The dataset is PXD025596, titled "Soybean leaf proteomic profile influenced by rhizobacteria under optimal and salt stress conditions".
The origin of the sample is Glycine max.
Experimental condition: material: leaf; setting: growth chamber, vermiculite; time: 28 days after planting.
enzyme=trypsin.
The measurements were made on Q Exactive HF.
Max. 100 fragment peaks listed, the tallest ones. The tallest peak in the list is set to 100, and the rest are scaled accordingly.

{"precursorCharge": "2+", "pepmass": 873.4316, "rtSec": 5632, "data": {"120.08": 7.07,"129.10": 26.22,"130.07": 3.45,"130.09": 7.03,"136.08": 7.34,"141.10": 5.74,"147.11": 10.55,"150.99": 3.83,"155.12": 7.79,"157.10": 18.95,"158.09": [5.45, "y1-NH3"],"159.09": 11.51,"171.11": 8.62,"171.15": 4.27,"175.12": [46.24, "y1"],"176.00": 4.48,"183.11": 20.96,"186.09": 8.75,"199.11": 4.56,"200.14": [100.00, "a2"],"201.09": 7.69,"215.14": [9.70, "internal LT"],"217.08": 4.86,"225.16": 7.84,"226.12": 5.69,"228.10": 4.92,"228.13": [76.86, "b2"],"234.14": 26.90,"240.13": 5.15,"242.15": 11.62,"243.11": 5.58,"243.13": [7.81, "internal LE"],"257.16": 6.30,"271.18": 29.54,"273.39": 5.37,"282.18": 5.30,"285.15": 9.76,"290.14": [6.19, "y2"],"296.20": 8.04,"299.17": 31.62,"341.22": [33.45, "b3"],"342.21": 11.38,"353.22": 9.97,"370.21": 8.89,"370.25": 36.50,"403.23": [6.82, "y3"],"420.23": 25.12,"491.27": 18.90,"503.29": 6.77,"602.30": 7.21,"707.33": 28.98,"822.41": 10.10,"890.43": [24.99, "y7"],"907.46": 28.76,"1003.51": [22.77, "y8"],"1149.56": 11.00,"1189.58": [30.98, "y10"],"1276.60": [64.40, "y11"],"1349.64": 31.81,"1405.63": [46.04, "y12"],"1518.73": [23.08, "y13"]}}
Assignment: NLLESGELTQEEIDR
Confidence: 99%
Other candidates: none
Elemental formula: C72H120N20O30
Calculated monoisotopic mass: 1744.8479 Da
Matched intensity: 47%
Bond coverage: 9 of 14
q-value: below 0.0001
Protein: 2-oxoglutarate dehydrogenase, mitochondrial (LOC100786978, I1JDR2)
Position in protein: 540-554
Species: Glycine max
Measured neutral mass: 1744.849 Da
Probably mixed in: VGAGLAENQSLSEAWSK [z=2] - y1 147.11; b2 157.10; y2 234.14; b4 285.15; y3 420.23; y4 491.27; y6 707.33; y8 907.46; y10 1149.56; y12 1349.64